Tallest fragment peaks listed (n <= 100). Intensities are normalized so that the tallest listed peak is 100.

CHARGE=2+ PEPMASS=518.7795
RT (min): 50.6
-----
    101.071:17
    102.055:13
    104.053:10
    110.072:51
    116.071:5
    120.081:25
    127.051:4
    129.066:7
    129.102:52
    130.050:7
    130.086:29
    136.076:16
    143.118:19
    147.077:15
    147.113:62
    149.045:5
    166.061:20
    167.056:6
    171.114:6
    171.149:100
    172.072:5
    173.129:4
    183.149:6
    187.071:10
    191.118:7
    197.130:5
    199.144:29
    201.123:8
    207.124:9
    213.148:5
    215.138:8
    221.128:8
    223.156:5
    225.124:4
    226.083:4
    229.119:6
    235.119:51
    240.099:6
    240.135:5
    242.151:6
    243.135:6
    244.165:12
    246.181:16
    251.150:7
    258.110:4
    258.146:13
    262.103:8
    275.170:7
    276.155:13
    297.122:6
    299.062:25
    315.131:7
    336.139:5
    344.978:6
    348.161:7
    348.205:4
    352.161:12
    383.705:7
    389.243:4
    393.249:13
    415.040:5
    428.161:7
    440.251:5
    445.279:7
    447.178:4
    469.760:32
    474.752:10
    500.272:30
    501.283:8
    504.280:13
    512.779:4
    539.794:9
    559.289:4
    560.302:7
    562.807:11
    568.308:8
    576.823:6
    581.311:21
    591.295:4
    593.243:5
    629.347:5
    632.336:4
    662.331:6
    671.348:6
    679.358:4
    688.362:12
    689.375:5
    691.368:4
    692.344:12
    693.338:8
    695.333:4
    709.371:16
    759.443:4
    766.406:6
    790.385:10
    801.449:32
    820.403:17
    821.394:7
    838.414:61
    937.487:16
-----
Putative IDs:
#1 VVEQGMFVK (high, 99%)
Chemical formula: C47H77N11O13S | Intensity explained: 42% | From protein: Ubiquitin carboxyl-terminal hydrolase 15 (Usp15, Q8R5H1) | Residues: 117-125 | Species: Mus musculus | Order taken from the database: G5-M6
Identified fragments: 101.071 -> Q immonium; 102.055 -> E immonium; 104.053 -> M immonium; 120.081 -> F immonium; 129.102 -> y1-H2O; 130.086 -> y1-NH3; 147.113 -> y1; 171.149 -> a2; 199.144 -> b2; 246.181 -> y2; 297.122 -> internal EQG-H2O; 315.131 -> internal EQG; 336.139 -> internal GMF; 393.249 -> y3; 581.311 -> y5; 692.344 -> y6-NH3; 709.371 -> y6; 820.403 -> y7-H2O; 821.394 -> y7-NH3; 838.414 -> y7; 937.487 -> y8

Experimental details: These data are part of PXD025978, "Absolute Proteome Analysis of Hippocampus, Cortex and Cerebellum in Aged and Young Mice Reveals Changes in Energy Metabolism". Organism: Mus musculus. Protease: trypsin. Instrument = Q Exactive HF; fragmentation = HCD.